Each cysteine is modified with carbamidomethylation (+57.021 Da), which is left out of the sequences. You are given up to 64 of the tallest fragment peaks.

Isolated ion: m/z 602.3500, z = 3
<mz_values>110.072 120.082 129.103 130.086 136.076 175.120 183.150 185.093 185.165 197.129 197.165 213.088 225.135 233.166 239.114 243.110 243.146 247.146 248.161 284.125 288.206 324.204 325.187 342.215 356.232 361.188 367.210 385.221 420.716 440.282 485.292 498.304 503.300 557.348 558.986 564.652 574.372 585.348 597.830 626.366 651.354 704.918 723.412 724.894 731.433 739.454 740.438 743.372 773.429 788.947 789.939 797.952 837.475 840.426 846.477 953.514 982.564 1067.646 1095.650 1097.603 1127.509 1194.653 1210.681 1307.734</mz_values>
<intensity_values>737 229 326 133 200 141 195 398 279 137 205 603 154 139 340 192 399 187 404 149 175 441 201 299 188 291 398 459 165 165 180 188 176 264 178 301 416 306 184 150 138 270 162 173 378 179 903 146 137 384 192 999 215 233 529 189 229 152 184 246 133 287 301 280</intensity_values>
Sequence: IPDATGRLEILQIHTK, 0.98
Error: +4.1 ppm
Share of listed intensity explained: 44%
Bond coverage: 10 of 15
Protein's organism: Homo sapiens
Order not shown by the fragments: T5-E9, T15-K16
Ions assigned: y14++ at 797.952, y13++ at 740.438, imm. H at 110.072, y15++ at 846.477, y3 at 385.221, y2 at 248.161, y3-H2O at 367.210, y14-H2O++ at 788.947, y13-H2O++ at 731.433, y1-H2O at 129.103, y15+++ at 564.652, b12 at 1307.734, y12++ at 704.918, y15-H2O++ at 837.475, a2 at 183.150, b9 at 953.514, y4 at 498.304, y6 at 739.454, y5 at 626.366, internal PDA at 284.125, y1-NH3 at 130.086

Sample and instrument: The specimen is from Homo sapiens. Fragmentation type: HCD.